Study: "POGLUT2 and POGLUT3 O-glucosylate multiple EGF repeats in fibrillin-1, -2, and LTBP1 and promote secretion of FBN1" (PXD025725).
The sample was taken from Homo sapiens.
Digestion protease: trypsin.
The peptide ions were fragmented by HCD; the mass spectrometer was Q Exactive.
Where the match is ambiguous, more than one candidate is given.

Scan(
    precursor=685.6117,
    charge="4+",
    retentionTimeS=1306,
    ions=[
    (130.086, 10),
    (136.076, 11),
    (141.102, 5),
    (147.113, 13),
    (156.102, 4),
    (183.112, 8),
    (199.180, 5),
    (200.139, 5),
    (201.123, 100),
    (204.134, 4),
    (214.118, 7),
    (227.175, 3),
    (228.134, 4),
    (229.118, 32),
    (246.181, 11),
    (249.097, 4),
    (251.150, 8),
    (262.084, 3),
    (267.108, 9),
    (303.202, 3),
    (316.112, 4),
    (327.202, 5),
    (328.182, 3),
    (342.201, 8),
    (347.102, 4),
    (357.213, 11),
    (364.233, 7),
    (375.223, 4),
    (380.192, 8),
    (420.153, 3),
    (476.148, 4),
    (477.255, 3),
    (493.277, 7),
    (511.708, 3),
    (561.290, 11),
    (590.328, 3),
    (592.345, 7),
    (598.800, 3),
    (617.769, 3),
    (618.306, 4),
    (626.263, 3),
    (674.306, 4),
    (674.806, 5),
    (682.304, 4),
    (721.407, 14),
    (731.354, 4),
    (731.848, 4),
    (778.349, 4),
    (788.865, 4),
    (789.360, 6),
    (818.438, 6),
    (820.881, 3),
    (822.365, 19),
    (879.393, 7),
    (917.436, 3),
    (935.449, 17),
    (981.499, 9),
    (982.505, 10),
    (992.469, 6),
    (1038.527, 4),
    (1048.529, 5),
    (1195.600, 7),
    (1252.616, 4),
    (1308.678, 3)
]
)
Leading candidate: DLLLHEPYVD(cam)LVNLLLTC(cam)GEEVK
Estimated confidence: very low
Competing matches: DLLLHEPYVDLVNLLLTC(cam)GE(cam)EVK - very low; DLLLHE(cam)PYVDLVNLLLTC(cam)GEEVK - very low
Precursor neutral mass: 2738.418 Da
Fragment ions for the leading candidate:
y1 147.113
y2 246.181
y3 375.223
y5 561.290
y7 822.365
y8 935.449
y9 1048.529
b2 229.118
b3 342.201
b5 592.345
b7 818.438
b8 981.499
b10 1252.616
y1-NH3 130.086
y3-H2O 357.213
y8-H2O 917.436
a2 201.123
LL-CO internal 199.180
NL-CO internal 200.139
VN internal 214.118
LL internal 227.175
NL internal 228.134
HE-H2O internal 249.097
LH internal 251.150
TC(cam) internal 262.084
HE internal 267.108
GEE internal 316.112
LVN internal 327.202
C(cam)GE internal 347.102
LLH internal 364.233
LHE internal 380.192
LLHE internal 493.277
Imm-Y 136.076
b8+i 982.505